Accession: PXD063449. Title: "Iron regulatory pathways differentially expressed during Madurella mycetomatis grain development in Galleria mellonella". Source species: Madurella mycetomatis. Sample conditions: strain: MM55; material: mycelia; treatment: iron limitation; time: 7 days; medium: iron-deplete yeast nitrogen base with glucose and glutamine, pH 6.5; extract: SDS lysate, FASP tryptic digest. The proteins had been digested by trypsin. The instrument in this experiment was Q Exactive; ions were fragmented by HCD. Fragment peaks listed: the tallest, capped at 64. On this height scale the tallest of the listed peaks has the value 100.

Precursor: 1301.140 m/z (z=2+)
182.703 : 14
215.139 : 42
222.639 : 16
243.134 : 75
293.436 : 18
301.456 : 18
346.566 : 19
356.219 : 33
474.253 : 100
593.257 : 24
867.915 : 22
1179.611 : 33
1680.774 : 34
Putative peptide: LELLTPANYDEYPYAGFGIPTEK (toss-up, 60%) or something unlisted (toss-up, 40%)
Neutral mass: 2600.265 Da
Assignments: 215.139 [a2]; 243.134 [b2]; 356.219 [b3]; 474.253 [y4]; 1179.611 [y11]